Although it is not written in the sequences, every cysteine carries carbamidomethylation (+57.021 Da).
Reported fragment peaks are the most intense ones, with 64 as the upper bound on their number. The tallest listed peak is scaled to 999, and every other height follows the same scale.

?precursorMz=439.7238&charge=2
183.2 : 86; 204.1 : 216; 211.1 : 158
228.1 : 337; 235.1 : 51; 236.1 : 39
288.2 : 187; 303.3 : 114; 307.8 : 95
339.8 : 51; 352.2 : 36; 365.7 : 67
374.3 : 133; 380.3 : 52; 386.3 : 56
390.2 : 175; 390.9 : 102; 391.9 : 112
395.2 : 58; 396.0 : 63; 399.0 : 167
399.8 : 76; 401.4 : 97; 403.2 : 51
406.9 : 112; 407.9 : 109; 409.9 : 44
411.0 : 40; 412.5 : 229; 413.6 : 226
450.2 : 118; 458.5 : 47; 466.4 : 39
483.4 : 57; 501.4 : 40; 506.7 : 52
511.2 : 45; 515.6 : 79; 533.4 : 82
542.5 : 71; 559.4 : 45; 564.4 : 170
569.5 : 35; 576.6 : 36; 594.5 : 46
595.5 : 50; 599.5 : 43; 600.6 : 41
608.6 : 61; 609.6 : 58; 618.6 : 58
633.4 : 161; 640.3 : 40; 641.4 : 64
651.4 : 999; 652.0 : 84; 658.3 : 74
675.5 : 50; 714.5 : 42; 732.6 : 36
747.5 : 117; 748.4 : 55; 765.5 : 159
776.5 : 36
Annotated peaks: {"204.1": "y2 +GK", "303.3": "y3 +V", "450.2": "y4 +M[+15.9949]", "564.4": "y5 +N", "651.4": "y6 +S", "765.5": "y7 +N", "228.1": "b2 +LN", "675.5": "b6", "633.4": "y6-18", "211.1": "b2-17", "559.4": "b5-17", "658.3": "b6-17"}
Proposed sequence: LNSNM[+15.9949]VGK
Probability correct: 99%
Other contenders: none close
Elemental formula: C35H63N11O13S | Cleavages seen: 6 of 7 | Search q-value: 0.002

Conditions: The study covers Mus musculus and Rattus norvegicus. The sample: material: brain membrane fraction; genotype: HA-NLGN1 knock-in; treatment: affinity purification with anti-HA-NLGN1; method: Orbitrap Elite, CID top10. Digestion enzyme: trypsin. Fragment masses are of low resolution, good to about 0.5 m/z.